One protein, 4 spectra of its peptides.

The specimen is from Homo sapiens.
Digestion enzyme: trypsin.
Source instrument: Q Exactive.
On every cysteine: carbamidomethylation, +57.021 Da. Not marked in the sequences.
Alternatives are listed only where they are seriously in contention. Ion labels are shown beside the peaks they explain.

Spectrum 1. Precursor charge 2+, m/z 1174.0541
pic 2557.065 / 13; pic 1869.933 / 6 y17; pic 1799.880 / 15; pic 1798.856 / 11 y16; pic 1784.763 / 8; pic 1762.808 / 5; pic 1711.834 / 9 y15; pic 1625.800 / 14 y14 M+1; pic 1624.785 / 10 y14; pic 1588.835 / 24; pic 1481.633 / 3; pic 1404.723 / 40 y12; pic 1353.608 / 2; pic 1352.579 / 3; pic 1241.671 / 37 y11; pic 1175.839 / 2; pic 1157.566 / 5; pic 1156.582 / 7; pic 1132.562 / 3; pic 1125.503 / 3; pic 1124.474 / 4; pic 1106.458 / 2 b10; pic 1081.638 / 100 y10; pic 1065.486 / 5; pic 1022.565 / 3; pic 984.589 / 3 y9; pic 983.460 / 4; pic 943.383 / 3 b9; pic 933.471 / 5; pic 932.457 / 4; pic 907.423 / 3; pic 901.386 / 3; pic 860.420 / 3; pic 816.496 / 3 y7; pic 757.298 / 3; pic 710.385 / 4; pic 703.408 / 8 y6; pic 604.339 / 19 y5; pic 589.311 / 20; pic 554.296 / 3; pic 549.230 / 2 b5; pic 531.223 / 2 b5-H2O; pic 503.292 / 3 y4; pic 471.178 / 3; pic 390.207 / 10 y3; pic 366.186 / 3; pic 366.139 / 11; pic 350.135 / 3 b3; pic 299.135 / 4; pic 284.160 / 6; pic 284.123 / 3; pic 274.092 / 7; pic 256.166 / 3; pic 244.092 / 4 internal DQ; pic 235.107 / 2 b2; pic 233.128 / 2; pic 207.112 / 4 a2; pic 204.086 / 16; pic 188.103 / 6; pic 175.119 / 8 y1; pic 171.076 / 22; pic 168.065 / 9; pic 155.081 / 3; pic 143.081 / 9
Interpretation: SFDQASSGYYCPPALVTITNR, 0.99

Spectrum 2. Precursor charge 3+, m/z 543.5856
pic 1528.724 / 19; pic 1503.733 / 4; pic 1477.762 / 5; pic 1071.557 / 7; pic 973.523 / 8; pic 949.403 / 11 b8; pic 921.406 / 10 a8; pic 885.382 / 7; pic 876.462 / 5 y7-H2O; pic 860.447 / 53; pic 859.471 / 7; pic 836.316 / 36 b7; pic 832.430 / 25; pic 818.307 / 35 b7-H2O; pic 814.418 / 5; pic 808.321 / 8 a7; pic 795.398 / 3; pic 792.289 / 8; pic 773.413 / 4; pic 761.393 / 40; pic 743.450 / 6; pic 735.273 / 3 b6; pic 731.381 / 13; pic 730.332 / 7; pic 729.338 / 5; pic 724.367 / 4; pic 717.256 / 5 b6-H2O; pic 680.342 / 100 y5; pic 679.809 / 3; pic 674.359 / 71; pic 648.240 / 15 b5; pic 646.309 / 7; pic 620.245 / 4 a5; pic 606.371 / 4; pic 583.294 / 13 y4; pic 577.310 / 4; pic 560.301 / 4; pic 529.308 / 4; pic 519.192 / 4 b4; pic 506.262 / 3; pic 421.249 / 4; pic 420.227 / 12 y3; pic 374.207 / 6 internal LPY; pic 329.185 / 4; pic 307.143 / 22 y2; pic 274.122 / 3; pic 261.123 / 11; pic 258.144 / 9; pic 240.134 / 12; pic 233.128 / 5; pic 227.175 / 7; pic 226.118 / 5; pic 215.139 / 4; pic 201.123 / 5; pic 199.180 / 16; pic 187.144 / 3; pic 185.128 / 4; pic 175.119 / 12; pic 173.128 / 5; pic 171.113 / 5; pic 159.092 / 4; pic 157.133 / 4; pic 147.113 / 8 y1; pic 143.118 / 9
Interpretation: SRDCESTLPYICK, 0.99

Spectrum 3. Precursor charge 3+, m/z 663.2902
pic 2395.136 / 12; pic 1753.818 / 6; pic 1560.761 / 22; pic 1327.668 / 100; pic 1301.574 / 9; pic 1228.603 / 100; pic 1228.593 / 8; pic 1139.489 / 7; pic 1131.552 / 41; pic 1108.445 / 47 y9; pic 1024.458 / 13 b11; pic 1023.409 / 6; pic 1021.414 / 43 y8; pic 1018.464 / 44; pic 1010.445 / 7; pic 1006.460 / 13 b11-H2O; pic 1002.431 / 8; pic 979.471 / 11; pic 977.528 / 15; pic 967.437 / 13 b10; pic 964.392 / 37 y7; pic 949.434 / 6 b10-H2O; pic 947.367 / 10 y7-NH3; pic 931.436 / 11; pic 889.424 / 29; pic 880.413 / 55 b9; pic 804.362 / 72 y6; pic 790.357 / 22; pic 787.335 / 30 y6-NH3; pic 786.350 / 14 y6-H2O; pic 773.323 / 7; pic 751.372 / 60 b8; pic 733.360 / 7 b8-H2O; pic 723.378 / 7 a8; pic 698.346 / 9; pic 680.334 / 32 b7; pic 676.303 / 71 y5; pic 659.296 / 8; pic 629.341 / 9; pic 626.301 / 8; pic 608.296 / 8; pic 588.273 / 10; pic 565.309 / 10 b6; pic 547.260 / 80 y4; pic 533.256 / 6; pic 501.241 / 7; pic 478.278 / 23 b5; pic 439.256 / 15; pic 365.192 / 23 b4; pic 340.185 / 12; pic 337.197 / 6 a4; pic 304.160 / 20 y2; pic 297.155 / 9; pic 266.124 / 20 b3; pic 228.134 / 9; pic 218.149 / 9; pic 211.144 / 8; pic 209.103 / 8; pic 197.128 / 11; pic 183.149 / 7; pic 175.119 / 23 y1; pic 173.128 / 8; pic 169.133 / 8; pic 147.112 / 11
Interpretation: AGHVLSDAESGCQEGWER, 0.99

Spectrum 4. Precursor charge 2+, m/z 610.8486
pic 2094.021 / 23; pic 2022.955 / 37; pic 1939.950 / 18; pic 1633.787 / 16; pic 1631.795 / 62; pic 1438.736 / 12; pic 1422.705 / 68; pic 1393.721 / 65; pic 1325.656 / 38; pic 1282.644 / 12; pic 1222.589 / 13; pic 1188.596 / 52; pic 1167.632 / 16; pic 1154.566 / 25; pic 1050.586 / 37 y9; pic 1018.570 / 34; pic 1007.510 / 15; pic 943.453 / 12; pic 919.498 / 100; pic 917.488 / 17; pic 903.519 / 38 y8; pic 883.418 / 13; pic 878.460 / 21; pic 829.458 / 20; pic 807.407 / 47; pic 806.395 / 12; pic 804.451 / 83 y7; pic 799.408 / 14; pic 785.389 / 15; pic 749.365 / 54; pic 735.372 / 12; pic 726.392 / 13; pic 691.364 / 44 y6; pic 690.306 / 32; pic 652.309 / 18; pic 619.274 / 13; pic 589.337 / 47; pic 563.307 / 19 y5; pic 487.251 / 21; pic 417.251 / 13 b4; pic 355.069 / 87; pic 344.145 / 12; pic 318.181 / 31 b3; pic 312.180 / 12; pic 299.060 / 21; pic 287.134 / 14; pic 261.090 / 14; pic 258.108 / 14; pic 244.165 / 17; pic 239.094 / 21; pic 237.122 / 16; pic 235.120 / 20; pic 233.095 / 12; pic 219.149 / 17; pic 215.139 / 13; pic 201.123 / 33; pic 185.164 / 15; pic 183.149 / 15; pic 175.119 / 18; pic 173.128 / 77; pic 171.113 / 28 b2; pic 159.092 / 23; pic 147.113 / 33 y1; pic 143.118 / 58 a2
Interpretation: GIFVIQSESLK, 0.99

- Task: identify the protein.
  Secretory phospholipase A2 receptor (PLA2R1, Q13018).

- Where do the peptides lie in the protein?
  GIFVIQSESLK (39-49), SRDCESTLPYICK (343-355), AGHVLSDAESGCQEGWER (504-521), SFDQASSGYYCPPALVTITNR (535-555).

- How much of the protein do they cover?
  Coverage 4% (63/1463 residues).